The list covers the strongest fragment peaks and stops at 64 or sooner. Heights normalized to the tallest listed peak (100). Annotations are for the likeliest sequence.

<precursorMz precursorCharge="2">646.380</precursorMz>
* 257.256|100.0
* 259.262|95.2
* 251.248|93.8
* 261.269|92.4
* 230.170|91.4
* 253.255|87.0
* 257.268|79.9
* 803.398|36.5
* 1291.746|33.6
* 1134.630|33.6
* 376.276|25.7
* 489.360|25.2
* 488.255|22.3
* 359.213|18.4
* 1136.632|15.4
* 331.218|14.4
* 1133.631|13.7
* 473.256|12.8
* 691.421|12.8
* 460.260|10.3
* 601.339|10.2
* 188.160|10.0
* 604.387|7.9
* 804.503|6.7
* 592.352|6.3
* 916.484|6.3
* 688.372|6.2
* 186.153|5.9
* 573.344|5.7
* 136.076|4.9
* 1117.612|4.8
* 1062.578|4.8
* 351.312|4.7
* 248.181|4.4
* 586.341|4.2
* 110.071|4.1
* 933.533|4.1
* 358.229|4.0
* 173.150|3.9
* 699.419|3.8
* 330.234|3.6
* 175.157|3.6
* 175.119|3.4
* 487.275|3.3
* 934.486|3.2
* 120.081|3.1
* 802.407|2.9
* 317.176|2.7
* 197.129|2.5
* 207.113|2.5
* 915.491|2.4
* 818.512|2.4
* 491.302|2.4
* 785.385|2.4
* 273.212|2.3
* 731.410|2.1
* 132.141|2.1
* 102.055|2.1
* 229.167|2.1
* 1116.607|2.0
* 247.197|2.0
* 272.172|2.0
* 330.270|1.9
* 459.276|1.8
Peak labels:
102.055	immonium E
230.170	whole tag
331.218	a1
359.213	b1
376.276	y1
460.260	a2
488.255	b2
489.360	y2
573.344	a3
601.339	b3
604.387	y3
688.372	b4
691.421	y4
785.385	b5-H2O
803.398	b5
804.503	y5
916.484	b6
1291.746	p
Best hit: (+229.16)-EEISDIK(+229.16) [35%]; (+229.16)-EEISDLK(+229.16) [30%]; (+229.16)-EELSDLK(+229.16) [30%]
These differ only by I and L, which have the same mass.

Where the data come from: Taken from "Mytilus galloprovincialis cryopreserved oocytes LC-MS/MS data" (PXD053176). The analysed material came from Mytilus galloprovincialis. Recorded for this sample: material: oocytes; multiplexed conditions: seawater control, DMSO 1.5 M, ethylene glycol 1.5 M, each cryoprotectant with flash freezing or monitored slow freezing; fraction: 4. Proteolysis was carried out with trypsin. Recorded on LTQ Orbitrap Elite.